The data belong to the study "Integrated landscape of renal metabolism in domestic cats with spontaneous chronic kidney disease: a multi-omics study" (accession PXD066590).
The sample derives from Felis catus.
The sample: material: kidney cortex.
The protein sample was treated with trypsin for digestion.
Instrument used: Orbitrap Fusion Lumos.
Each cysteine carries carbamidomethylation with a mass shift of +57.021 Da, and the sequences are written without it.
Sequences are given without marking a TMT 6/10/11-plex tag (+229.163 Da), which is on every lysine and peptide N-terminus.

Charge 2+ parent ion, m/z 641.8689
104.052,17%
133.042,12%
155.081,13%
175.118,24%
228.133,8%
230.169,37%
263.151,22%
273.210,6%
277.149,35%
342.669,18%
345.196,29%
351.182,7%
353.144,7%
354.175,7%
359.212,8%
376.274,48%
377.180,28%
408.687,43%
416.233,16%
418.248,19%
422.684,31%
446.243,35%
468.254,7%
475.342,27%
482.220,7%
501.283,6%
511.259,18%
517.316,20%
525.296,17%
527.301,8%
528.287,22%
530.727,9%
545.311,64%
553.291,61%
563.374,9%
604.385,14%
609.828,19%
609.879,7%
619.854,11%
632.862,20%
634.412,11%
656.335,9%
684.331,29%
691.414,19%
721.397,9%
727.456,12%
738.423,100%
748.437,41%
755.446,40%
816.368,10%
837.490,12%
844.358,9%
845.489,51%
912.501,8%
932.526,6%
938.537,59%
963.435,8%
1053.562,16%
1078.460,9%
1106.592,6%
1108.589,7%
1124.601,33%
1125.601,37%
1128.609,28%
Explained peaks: y1 at 175.118, cleaved tag at 230.169, b1 at 345.196, int PAGGA at 354.175, a2 at 418.248, b2 at 446.243, y6-17 at 511.259, a3 at 517.316, b3-18 at 527.301, y6 at 528.287, b3 at 545.311, prec-18^2+ at 632.862, y8-17 at 721.397, a5 at 727.456, y8 at 738.423, b5 at 755.446, y9 at 837.490, y10 at 938.537
Top candidate: DTVPLPAGGAR
How sure: almost certain, 99%
PTMs: only the fixed ones; Molecular formula: C53[13C]4H96N15[15N]O17; Matched intensity: 39%; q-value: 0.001; Protein: phosphoenolpyruvate carboxykinase (GTP) (PCK2, A0ABI7ZXR9); Position in protein: 118-128; Species: Felis catus; Observed mass: 1281.723 Da